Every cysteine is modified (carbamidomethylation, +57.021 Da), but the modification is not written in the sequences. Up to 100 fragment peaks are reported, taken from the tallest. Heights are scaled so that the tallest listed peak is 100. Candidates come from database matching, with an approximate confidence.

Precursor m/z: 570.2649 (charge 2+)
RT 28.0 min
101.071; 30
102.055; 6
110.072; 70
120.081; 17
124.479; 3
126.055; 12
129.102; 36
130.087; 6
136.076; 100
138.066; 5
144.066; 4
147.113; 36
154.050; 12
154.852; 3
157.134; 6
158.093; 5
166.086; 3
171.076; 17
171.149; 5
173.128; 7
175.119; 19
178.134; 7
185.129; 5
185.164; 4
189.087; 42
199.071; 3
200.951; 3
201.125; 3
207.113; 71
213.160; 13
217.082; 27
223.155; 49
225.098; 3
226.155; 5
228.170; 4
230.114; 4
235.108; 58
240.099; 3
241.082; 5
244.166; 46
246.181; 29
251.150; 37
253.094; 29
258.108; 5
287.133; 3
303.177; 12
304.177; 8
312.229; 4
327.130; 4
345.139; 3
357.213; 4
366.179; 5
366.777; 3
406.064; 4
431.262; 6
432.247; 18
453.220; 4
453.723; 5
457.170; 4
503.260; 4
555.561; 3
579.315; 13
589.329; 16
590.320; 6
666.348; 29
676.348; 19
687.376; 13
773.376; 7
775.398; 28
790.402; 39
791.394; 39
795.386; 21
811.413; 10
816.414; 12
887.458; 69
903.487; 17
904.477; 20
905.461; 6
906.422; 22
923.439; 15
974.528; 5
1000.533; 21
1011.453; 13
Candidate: SEQESFGEVK
ID confidence: very high, 99%
Theoretical neutral mass: 1138.5142 Da
Precursor error: +0.9 ppm
Bonds covered: 7 of 9
Observed mass: 1138.515 Da
Ion assignments:
101.071 imm Q
102.055 imm E
120.081 imm F
129.102 y1-H2O
130.087 y1-NH3
147.113 y1
189.087 a2
199.071 b2-H2O
217.082 b2
228.170 y2-H2O
246.181 y2
327.130 b3-H2O
345.139 b3
357.213 y3-H2O
432.247 y4
453.220 y8-H2O 2+
453.723 y8-H2O 2+ 13C
579.315 y5
666.348 y6
795.386 y7
906.422 y8-NH3
923.439 y8

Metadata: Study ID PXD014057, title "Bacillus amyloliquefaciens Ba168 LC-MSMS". The material is from Bacillus amyloliquefaciens. Conditions of this sample: strain: Ba168 (CGMCC 6462); material: culture supernatant proteins; medium: inorganic nitrogen medium (glucose, ammonium sulfate); time: 72 h; extract: ammonium sulfate precipitate, tryptic digest. Digestion of the proteins employed trypsin. The instrument used was Q Exactive.